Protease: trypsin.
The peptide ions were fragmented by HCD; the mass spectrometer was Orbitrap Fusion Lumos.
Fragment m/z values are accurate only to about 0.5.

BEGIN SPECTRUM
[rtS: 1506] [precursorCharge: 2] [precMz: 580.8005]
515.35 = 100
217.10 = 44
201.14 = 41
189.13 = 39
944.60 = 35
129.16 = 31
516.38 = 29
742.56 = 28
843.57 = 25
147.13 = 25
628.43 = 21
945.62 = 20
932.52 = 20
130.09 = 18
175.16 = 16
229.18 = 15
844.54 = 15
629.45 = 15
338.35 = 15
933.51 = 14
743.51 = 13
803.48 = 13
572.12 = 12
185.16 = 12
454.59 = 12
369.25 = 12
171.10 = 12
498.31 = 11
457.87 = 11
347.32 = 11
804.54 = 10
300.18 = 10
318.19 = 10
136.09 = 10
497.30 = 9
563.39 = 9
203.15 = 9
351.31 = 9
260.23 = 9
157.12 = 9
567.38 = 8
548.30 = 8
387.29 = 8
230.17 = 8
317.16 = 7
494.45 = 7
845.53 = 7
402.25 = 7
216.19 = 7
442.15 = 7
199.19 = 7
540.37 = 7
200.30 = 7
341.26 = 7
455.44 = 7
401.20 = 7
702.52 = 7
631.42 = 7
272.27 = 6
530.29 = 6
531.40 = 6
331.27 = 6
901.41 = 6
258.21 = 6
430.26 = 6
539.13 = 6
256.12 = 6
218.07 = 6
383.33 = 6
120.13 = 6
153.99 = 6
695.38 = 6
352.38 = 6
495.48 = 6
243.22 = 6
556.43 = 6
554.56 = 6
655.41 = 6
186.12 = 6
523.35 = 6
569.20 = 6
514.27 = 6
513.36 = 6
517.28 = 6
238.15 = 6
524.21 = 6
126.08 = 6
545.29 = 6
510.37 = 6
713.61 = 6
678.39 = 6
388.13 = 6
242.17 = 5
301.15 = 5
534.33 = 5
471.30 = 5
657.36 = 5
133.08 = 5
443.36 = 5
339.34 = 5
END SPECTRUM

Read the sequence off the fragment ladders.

The neutral mass is 1159.586 Da for the 2+ precursor at m/z 580.8005.

In the y series, reading runs from the C-terminus and begins at water plus a proton (19.018):
y1 147.13: +128.11 = K/Q
y2 260.23: +113.10 = L/I
y3 331.27: +71.04 = A
y4 494.45: +163.18 = Y
y5 631.42: +136.97 = H
y6 702.52: +71.10 = A
y7 803.48: +100.96 = T
y8 932.52: +129.04 = E
Whole peptide (MH+) minus the last y ion: 228.07 = possibly D + L/I, or E + V, or M + P, or N + N (order not shown)

b ions, from the N-terminus, starting at a proton (1.007):
b2 229.18: +228.17 = possibly D + L/I, or E + V, or M + P, or N + N (order not shown)
b 530.29: +301.11 = possibly D + W (order not shown)
b 901.41: +371.12 = a gap, left open
From the last b ion up to MH+ less water: 241.17 = possibly K/Q + L/I (order not shown)

From these steps alone: [228.17]ETAHYAL(K/Q). Read L as L or I.

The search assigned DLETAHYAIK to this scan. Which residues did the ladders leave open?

DL weighs 228.111, for the gap of 228.17.
The peptide's calculated mass is 1159.587 Da.

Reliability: confident
Ions assigned: 147.13 [y1] | 260.23 [y2] | 331.27 [y3] | 494.45 [y4] | 631.42 [y5] | 702.52 [y6] | 803.48 [y7] | 932.52 [y8] | 229.18 [b2] | 530.29 [b5] | 901.41 [b8] | 129.16 [y1-H2O] | 242.17 [y2-H2O] | 243.22 [y2-NH3] | 201.14 [a2] | 572.12 [parent-H2O 2+] | 136.09 [imm Y] | 933.51 [y8 13C]